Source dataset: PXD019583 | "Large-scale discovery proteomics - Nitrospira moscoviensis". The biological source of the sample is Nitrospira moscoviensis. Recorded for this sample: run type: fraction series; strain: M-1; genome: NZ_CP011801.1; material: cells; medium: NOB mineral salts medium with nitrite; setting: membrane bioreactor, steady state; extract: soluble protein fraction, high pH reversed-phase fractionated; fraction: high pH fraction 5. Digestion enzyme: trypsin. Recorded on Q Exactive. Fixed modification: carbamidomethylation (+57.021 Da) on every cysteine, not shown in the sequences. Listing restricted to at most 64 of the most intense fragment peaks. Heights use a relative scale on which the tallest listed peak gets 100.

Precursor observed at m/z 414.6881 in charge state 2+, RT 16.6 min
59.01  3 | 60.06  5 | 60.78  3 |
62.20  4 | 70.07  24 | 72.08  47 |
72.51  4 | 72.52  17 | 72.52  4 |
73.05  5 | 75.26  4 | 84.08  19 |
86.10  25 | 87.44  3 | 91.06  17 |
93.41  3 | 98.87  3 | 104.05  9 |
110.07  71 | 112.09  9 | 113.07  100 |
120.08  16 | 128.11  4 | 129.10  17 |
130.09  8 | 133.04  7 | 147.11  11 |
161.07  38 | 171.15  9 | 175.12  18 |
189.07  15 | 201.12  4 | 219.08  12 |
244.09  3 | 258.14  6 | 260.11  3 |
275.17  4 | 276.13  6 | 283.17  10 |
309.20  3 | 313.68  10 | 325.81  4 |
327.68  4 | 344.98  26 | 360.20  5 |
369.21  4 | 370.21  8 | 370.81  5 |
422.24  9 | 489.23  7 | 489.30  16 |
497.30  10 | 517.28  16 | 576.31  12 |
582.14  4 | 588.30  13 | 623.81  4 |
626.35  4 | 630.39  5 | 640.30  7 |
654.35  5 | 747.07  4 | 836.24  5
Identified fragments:
ion	m/z
y1 +K	147.11
y2 +Q	275.17
y3 +F	422.24
y5 +AM[Oxidation]	640.30
b2 +GM	189.07
b3 +A	260.11
y1-H2O	129.10
y1-NH3	130.09
y2-NH3	258.14
y5-CH4SO	576.31
a2	161.07
imm. K-NH3	84.08
imm. M	104.05
imm. F	120.08
Suggested sequence: GMAM[Oxidation]FQK
Confidence: very high, 99%
PTMs: oxidation on M4 | Share of listed intensity explained: 23% | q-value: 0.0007 | From protein: Iron-sulfur cluster carrier protein (mrp, A0A0K2GD16) | Organism: Nitrospira moscoviensis | Measured neutral mass: 827.362 Da